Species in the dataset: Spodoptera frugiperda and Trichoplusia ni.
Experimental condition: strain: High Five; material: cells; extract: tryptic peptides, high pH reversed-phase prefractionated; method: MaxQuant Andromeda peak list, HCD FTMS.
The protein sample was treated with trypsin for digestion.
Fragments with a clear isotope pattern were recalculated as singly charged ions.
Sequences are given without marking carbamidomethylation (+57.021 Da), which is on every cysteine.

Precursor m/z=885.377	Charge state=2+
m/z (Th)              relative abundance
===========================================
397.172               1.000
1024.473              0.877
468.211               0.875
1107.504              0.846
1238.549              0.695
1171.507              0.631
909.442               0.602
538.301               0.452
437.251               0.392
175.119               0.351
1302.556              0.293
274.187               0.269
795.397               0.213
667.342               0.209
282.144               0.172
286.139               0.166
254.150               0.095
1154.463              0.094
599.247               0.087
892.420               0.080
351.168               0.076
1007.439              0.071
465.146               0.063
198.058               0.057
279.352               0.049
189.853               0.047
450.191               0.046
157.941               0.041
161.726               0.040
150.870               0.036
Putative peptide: (pyro)-QAVDAMM(ox)DNQETYVR
Estimated confidence: almost certain, 98%
Close rivals: none
Modified residues: cyclisation to pyroglutamate on the N-terminus and oxidation on M7 | Calculated mass: 1768.7396 Da | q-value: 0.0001
Ion assignments:
175.119  y1+
274.187  y2+
437.251  y3+
538.301  y4+
667.342  y5+
795.397  y6+
909.442  y7+
1024.473  y8+
1171.507  y9+
1302.556  y10+
282.144  b3+
397.172  b4+
468.211  b5+
599.247  b6+
892.420  y7-NH3+
1007.439  y8-NH3+
1107.504  y9-CH4SO+
1238.549  y10-CH4SO+
254.150  a3+
286.139  int. AVD
465.146  int. DAMM(ox)